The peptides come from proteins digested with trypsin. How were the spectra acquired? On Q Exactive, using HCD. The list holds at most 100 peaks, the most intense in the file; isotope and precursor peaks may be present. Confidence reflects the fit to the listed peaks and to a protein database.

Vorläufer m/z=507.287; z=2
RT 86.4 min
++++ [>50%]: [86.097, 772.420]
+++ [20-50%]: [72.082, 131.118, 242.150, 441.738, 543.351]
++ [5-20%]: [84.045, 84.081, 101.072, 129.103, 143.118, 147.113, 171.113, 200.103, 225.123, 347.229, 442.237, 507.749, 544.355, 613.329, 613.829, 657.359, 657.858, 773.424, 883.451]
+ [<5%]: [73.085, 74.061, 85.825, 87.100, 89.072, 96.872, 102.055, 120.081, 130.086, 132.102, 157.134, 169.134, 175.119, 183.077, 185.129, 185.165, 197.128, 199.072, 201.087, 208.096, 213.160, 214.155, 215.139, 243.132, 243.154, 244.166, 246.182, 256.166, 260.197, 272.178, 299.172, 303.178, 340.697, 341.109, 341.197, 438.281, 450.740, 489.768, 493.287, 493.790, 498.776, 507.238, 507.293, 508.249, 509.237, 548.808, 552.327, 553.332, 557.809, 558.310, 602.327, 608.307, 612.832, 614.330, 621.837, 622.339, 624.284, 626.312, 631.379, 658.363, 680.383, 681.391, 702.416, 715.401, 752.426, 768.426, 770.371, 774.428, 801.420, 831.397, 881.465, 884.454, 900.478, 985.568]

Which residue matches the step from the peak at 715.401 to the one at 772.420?
The step is 57.019; glycine (G) has residue mass 57.021 and matches it.

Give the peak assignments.
147.113  y1+ +K
260.197  y2+ +L
347.229  y3+ +S
543.351  y5+ +PV
272.178  y5++
715.401  y7+ +GD
772.420  y8+ +G
900.478  y9+ +Q
450.740  y9++
242.150  b2+ +LQ
299.172  b3+ +G
129.103  y1-H2O+
130.086  y1-NH3+
883.451  y9-NH3+
441.738  y9-H2O++
225.123  b2-NH3+
214.155  a2+
498.776  precursor-NH3++
169.134  PV-CO internal
197.128  PV internal
72.082  immonium V
84.045  immonium Q-NH3
84.081  immonium K-NH3
86.097  immonium L/I
101.072  immonium Q
73.085  immonium V isotope
87.100  immonium L/I isotope
243.154  b2+ isotope
442.237  y9-H2O++ isotope
544.355  y5+ isotope
773.424  y8+ isotope
774.428  y8+ 2nd isotope
884.454  y9-NH3+ isotope

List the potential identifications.
LQGGDPVSLK (high, 99%)

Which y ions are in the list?
y1, y2, y3, y5, y7, y8 and y9.